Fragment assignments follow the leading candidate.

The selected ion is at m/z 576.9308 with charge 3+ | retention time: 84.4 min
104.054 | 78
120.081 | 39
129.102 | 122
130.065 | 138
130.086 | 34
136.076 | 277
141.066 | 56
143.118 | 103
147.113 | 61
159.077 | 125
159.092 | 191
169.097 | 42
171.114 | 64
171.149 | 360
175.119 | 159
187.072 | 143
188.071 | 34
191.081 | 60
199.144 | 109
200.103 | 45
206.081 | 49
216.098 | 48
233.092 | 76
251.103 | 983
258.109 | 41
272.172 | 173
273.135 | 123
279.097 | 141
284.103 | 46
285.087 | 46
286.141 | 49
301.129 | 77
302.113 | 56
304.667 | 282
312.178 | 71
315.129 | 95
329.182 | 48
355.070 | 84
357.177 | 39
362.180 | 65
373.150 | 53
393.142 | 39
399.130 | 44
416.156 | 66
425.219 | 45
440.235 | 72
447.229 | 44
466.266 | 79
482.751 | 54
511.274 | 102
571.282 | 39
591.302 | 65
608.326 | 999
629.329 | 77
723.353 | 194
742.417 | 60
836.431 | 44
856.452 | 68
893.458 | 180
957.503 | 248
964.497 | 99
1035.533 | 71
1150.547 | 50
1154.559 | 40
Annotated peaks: 175.119 is y1, 312.178 is y2, 440.235 is y3, 511.274 is y4, 608.326 is y5, 304.667 is y5^2+, 723.353 is y6, 362.180 is y6^2+, 836.431 is y7, 893.458 is y8, 447.229 is y8^2+, 964.497 is y9, 482.751 is y9^2+, 1035.533 is y10, 279.097 is b2, 393.142 is b3, 591.302 is y5-NH3, 251.103 is a2, 143.118 is int GI-CO, 159.077 is int DA-CO, 169.097 is int PA, 171.114 is int GI, 187.072 is int DA, 200.103 is int AQ, 258.109 is int DAA, 273.135 is int NW-CO, 286.141 is int GID, 301.129 is int NW, 302.113 is int WD, 315.129 is int DAAG, 357.177 is int AGID, 373.150 is int WDA, 416.156 is int NWD, 136.076 is imm(Y), 159.092 is imm(W)
Match: DYNWDAAGIDPAQHR
ID confidence: near certain, 99%
Modified residues: none | Theoretical neutral mass: 1727.7652 Da | Explained intensity: 69% | Bond coverage: 12 of 14 | Protein: EFHB C-terminal EF-hand domain-containing protein (CHLRE_18g749947v5, A0A2K3CNK8) | Measured neutral mass: 1727.771 Da

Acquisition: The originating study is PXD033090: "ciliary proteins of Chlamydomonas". Biological source: Chlamydomonas reinhardtii. Recorded for this sample: strain: 21gr (CC-1690, mt+); genotype: wild type; material: cilia. For digestion, trypsin was used. Precursors were fragmented using HCD; instrument: Q Exactive HF.